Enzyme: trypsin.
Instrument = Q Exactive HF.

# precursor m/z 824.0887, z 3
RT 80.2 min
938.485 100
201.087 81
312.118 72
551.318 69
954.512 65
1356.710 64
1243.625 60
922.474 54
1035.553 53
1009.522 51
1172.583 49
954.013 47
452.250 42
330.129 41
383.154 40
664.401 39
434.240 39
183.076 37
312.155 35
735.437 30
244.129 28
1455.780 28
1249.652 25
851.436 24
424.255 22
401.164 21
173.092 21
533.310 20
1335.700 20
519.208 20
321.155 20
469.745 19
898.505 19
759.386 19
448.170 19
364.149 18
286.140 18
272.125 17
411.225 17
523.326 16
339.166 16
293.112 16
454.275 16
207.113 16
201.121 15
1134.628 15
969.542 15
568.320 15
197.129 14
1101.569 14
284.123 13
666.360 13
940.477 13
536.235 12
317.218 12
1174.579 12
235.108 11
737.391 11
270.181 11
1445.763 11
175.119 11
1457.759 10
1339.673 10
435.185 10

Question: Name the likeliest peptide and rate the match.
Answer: EAEAYPGPSLVIAYAPC[Carbamidomethyl]INHGLK - very strong, 99%

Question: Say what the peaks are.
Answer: 938.485 is y8 | 201.087 is b2 | 312.118 is b3-H2O | 551.318 is internal-PGPSLV | 954.512 is y18(2+) M+1 | 1356.710 is y12 | 1243.625 is y11 | 1035.553 is y19(2+) | 1009.522 is y9 | 1172.583 is y10 | 954.013 is y18(2+) | 452.250 is internal-PGPSL | 330.129 is b3 | 383.154 is b4-H2O | 183.076 is b2-H2O | 1455.780 is y13 | 401.164 is b4 | 173.092 is a2 | 469.745 is y8(2+) | 364.149 is internal-EAY | 272.125 is internal-AEA | 339.166 is internal-PGPS | 454.275 is y4 | 207.113 is internal-AY-CO | 201.121 is internal-SL | 568.320 is y5 | 317.218 is y3 | 235.108 is internal-AY | 1339.673 is y12-NH3 | 435.185 is internal-AEAY

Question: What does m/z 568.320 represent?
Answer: m/z 568.320 is identified as y5, representing the last 5 residues (NHGLK), charge 1+.